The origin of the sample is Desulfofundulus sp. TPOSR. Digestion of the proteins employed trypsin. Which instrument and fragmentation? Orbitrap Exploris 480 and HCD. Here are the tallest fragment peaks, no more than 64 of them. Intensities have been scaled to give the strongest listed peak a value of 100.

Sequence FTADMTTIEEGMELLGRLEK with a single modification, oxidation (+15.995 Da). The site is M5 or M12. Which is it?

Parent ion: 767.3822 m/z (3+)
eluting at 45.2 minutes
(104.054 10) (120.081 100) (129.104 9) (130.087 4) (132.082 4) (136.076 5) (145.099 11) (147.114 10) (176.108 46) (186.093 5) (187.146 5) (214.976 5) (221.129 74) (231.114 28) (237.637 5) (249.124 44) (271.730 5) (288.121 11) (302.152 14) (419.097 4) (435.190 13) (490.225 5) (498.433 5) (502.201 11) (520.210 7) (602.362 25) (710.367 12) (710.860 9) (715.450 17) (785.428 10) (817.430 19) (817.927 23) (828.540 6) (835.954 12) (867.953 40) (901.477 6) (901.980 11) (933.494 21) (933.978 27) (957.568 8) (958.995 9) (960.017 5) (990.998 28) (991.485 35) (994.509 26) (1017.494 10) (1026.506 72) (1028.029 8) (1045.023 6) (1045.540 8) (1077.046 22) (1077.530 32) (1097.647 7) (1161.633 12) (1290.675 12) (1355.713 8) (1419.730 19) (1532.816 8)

Modification at M12 explains y_14++ at 817.430, y_15++ at 867.953 and y_12 at 1419.730; modification at M5 does not. The modification is located at M12, i.e. FTADMTTIEEGM(+15.99)ELLGRLEK.

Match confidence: 0.99
Ions assigned: imm M 104.054 | imm F 120.081 | y_1-H2O 129.104 | y_1-NH3 130.087 | y_1 147.114 | a_2 221.129 | b_2-H2O 231.114 | b_2 249.124 | TAD internal 288.121 | b_3-H2O 302.152 | b_4 435.190 | y_5 602.362 | y_12++ 710.367 | y_6 715.450 | y_14-CH4SO++ 785.428 | y_14++ 817.430 | y_14++ isotope 817.927 | y_7 828.540 | y_15-CH4SO++ 835.954 | y_15++ 867.953 | y_16-CH4SO++ 901.477 | y_16-CH4SO++ isotope 901.980 | y_16++ 933.494 | y_8 957.568 | y_17-CH4SO++ 958.995 | y_17++ 990.998 | y_18-CH4SO++ 994.509 | y_18-H2O++ 1017.494 | y_18++ 1026.506 | y_19++ 1077.046 | b_19++ 1077.530 | y_10 1161.633 | y_11 1290.675 | y_12 1419.730 | y_13 1532.816